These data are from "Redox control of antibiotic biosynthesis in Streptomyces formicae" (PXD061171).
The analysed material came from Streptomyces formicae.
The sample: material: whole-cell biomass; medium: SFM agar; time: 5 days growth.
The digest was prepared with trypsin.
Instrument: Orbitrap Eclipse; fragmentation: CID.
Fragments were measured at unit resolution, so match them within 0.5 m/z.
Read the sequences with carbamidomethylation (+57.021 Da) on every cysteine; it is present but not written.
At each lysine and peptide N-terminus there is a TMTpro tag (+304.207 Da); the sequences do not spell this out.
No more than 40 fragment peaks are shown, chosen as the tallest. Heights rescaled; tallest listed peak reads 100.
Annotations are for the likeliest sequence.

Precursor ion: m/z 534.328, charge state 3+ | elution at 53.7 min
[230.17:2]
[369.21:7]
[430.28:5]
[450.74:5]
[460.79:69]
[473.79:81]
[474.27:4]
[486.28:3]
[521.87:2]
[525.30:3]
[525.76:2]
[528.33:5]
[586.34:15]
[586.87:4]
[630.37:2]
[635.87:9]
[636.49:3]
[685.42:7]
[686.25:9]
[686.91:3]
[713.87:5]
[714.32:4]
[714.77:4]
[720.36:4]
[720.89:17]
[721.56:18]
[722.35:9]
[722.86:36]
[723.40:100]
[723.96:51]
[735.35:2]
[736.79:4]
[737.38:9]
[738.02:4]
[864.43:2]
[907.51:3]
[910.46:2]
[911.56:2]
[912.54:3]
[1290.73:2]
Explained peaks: 586.34: b5^2, 635.87: b6^2, 737.38: b1, 685.42: b7^2, 369.21: b1^2, 713.87: b8^2, 528.33: prec-18^3, 430.28: y4, 450.74: b2^2, 486.28: b3^2, 521.87: b4^2, 864.43: y8, 630.37: y6
Candidate: KYAAEVVGR (confidence 0.90)
Mods: only the fixed ones
Elemental formula: C60[13C]14H123N15[15N]4O19
Calculated mass: 1599.9594 Da
Backbone bonds with an ion: 8 of 8
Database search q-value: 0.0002
Protein's organism: Streptomyces formicae